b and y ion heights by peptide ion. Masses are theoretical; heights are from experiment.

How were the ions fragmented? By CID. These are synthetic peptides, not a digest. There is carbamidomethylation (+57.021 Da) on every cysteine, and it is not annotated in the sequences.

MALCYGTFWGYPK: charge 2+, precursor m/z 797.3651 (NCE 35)
244.166	19	y2
316.169	12	b3
407.229	18	y3
464.250	27	y4
476.200	10	b4
639.263	31	b5
650.330	29	y5
696.284	51	b6
731.845	6	y12++
898.446	20	y7
944.400	8	b8
955.467	100	y8
1118.531	82	y9
1130.480	17	b9
1187.501	16	b10
1278.561	49	y10
1350.565	47	b11
1391.645	10	y11
1462.682	2	y12

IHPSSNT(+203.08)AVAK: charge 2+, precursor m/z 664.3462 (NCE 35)
251.150	37	b2
506.241	1	b8++
539.275	6	y9++
607.804	6	y10++
980.490	1	y8
1077.542	100	y9

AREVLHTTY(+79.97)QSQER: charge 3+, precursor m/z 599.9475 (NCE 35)
175.119	9	y1
228.146	4	b2
260.130	3	y4++
304.162	16	y2
324.159	1	y5++
353.703	63	b6++
357.188	10	b3
404.227	53	b7++
432.220	23	y3
445.674	51	y6++
454.751	16	b8++
456.257	29	b4
496.198	16	y7++
519.252	41	y4
546.721	79	y8++
569.341	100	b5
576.266	23	b9++
615.251	16	y9++
640.295	25	b10++
647.311	44	y5
671.793	5	y10++
683.811	6	b11++
706.399	96	b6
721.327	6	y11++
747.840	11	b12++
785.849	5	y12++
807.447	8	b7
812.362	31	b13++
890.340	66	y6
908.495	2	b8
991.388	58	y7
1092.436	35	y8
1151.525	2	b9

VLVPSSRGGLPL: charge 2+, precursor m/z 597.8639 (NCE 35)
213.160	12	b2
229.155	16	y2
312.228	13	b3
442.253	100	y9++
483.790	3	b10++
491.788	41	y10++
532.317	6	b11++
548.330	3	y11++
583.345	3	b6
612.383	1	y6
699.415	1	y7
739.446	2	b7
786.447	2	y8
853.489	2	b9
883.500	82	y9
966.573	32	b10
982.568	7	y10

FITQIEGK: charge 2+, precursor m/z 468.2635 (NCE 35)
204.134	7	y2
261.160	34	b2
333.177	4	y3
338.187	3	y6++
362.207	5	b3
446.261	7	y4
490.266	2	b4
574.320	7	y5
603.350	3	b5
675.367	100	y6
732.393	7	b6
788.451	3	y7
789.414	2	b7

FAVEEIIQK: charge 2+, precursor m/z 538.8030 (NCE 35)
219.113	39	b2
275.171	6	y2
318.181	15	b3
388.255	14	y3
429.750	36	y7++
447.224	10	b4
501.340	11	y4
576.266	6	b5
630.382	31	y5
689.350	13	b6
759.425	71	y6
802.435	11	b7
858.493	100	y7
929.530	7	y8
930.493	17	b8